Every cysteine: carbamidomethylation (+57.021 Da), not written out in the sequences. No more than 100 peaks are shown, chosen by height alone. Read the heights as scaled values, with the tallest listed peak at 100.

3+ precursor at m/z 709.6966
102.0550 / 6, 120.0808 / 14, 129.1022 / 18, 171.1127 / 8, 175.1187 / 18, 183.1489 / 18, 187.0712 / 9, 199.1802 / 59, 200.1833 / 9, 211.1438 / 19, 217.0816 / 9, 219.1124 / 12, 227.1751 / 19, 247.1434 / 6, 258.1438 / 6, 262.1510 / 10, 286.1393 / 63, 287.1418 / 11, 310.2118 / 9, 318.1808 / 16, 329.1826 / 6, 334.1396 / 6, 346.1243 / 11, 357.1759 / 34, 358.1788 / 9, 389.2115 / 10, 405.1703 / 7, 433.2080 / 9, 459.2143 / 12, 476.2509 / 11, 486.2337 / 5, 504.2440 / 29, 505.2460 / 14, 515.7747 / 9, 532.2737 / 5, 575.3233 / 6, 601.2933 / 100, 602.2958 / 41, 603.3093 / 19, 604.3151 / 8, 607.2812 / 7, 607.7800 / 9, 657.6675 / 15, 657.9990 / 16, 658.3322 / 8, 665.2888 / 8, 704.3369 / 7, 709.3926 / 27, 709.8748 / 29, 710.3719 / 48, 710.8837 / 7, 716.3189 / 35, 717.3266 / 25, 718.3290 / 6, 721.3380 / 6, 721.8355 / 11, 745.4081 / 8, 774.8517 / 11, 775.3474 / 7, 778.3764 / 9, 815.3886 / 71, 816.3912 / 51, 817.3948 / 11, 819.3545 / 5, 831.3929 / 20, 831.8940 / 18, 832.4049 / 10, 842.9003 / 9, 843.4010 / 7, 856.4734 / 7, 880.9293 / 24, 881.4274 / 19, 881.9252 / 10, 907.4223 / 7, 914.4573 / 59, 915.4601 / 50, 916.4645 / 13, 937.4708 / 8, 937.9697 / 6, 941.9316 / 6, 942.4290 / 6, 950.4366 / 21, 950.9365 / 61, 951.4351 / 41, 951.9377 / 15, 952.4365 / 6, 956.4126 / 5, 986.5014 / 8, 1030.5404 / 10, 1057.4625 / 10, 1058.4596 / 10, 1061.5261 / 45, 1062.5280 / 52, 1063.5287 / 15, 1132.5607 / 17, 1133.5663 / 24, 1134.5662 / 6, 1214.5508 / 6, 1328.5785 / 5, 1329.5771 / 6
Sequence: GVPLVLDTMTDDEKLNNPR (almost certain)
Mods: none | Molecular formula: C90H151N25O32S | Monoisotopic mass: 2126.0678 Da | Error: +0.1 ppm | Explained intensity: 17% | Cleavages seen: 7 of 18 | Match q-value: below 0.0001 | Neutral mass: 2126.068 Da | Residues whose order the peaks leave open: G1-V2, D7-M9, T10-P18
Peak assignments:
102.0550,imm E
129.1022,a2
175.1187,y1
601.2933,y10^2+
657.6675,y17^3+
657.9990,y17^3+ isotope
658.3322,y17^3+ 2nd isotope
774.8517,y13^2+
775.3474,y13^2+ isotope
831.3929,y14^2+
831.8940,y14^2+ isotope
880.9293,y15^2+
881.4274,y15^2+ isotope
881.9252,y15^2+ 2nd isotope
937.4708,y16^2+
937.9697,y16^2+ isotope
Likely interfering peptide: ADVAFVVDPDVDR, charge 2, m/z 709.35; its peaks: b2 187.0712, b3 286.1393, b4 357.1759, y3 389.2115, b5 504.2440, b6 603.3093, y6 716.3189, y7 815.3886, b9 914.4573, y9 1061.5261, y10 1132.5607

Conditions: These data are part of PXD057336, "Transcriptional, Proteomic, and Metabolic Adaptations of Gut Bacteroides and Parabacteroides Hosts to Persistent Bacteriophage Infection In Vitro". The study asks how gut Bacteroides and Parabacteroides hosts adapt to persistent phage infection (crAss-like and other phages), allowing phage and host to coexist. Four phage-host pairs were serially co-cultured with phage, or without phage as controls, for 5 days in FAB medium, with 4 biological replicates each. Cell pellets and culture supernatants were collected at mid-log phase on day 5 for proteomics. Digestion enzyme: trypsin. These are HCD spectra acquired on Orbitrap Exploris 480.